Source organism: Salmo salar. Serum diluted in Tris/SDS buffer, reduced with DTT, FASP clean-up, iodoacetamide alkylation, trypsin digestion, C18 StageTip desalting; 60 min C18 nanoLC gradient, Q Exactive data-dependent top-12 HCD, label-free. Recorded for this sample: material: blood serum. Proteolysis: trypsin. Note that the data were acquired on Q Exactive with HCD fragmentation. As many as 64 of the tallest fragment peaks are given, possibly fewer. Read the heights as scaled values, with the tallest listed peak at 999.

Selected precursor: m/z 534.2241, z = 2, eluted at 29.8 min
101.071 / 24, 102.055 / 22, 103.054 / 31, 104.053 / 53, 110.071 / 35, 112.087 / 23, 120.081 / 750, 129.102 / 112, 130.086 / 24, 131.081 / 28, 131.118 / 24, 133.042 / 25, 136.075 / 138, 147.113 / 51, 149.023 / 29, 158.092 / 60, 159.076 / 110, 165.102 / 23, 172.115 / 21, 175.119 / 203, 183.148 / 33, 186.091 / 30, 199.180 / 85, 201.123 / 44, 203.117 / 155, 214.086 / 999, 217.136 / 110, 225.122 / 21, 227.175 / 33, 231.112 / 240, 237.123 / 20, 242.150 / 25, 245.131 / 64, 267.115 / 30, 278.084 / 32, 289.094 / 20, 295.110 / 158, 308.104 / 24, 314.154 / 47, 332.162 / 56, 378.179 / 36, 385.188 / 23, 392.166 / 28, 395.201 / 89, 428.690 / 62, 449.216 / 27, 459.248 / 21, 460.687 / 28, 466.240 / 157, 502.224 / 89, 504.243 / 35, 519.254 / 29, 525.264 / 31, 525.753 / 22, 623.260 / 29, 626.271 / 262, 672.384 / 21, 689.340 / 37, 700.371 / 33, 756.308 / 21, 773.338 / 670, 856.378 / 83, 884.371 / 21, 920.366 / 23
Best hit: FM(ox)FC(cam)AGYR
Match confidence: 99%
Mods: oxidation on M2 and carbamidomethylation on C4
Calculated mass: 1066.4365 Da
Error: -2.6 ppm
Bond coverage: 6 of 7
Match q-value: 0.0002
Fragment matches: 104.05: M immonium, 112.09: R-NH3 immonium, 120.08: F immonium, 133.04: C(cam) immonium, 136.08: Y immonium, 158.09: y1-NH3, 175.12: y1, 231.11: b2-CH4SO, 267.12: a2, 289.09: int(C(cam)AG), 295.11: b2, 308.10: int(FC(cam)), 378.18: y3-NH3, 395.20: y3, 428.69: y7-CH4SO(2+), 449.22: y4-NH3, 460.69: y7(2+), 466.24: y4, 502.22: p-CH4SO(2+), 626.27: y5, 756.31: y6-NH3, 773.34: y6, 856.38: y7-CH4SO, 920.37: y7